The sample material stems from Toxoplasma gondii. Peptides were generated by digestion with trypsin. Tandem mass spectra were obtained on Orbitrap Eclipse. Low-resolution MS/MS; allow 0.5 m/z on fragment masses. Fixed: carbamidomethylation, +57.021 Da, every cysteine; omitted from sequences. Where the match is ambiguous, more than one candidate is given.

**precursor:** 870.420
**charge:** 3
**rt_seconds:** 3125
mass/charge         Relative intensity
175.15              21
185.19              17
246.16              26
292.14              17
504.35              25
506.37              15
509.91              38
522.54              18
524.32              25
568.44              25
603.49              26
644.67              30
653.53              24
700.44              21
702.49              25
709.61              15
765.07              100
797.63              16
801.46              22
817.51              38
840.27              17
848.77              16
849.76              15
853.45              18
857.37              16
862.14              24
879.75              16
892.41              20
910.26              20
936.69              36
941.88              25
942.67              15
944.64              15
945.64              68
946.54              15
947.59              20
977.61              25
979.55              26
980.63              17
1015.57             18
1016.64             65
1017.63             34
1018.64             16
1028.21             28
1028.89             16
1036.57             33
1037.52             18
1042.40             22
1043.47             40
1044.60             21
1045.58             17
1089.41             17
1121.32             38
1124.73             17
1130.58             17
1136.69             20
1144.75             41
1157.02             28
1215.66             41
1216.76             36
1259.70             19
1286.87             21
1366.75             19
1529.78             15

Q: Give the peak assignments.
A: [(175.15, "y1"), (246.16, "y2"), (504.35, "y4"), (603.49, "y5"), (702.49, "y6"), (817.51, "y7"), (945.64, "y8"), (1016.64, "y9"), (1144.75, "y10"), (1215.66, "y11"), (1286.87, "y12"), (1043.47, "y21^2"), (524.32, "b5"), (892.41, "b9"), (979.55, "b10"), (1036.57, "b11"), (568.44, "b12^2"), (797.63, "b17^2"), (506.37, "b5-18"), (653.53, "b14-18^2"), (946.54, "y8+i"), (980.63, "b10+i"), (1017.63, "y9+i"), (1037.52, "b11+i"), (1216.76, "y11+i")]

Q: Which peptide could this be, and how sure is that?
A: VHEGTPAEASGVSTAAQAQDVVEEAR, 0.99